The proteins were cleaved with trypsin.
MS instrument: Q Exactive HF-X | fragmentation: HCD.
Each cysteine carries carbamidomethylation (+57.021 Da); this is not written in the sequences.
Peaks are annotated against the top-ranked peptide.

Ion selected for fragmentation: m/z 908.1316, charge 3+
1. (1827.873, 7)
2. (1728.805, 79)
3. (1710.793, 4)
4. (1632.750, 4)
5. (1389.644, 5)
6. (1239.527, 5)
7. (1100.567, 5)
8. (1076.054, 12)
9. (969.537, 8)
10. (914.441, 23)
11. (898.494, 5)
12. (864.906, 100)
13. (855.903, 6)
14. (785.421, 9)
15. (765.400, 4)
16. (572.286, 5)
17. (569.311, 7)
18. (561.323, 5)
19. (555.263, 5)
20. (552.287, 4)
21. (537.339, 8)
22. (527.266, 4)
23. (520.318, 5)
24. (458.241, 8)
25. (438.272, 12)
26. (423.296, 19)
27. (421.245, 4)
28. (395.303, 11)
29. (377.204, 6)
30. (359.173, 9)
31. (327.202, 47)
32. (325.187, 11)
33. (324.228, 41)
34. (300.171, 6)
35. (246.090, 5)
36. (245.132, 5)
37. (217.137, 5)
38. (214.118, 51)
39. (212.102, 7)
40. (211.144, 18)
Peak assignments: 211.144 PI internal, 212.102 NP internal, 214.118 b2, 217.137 IM-28 internal, 245.132 IM internal, 246.090 MN internal, 324.228 PIL internal, 325.187 NPI internal, 327.202 b3, 359.173 IMN internal, 377.204 y3, 423.296 PILV internal, 438.272 NPIL internal, 458.241 b4, 555.263 b5-17, 561.323 y5, 572.286 b5, 765.400 b7-17, 785.421 y7, 855.903 y17-18^2+, 864.906 y17^2+, 898.494 y8, 914.441 y18^2+, 969.537 y9, 1076.054 y21^2+, 1100.567 y10, 1389.644 y12, 1710.793 y17-18, 1728.805 y17, 1827.873 y18
Matches:
1. NVIMNPILVPGGGACEMALSHALTEK (confident)
Mods: only the fixed ones
Calculated mass: 2721.3652 Da
Precursor error: +2.8 ppm
Intensity explained: 90%
Cleavages seen: 13 of 25
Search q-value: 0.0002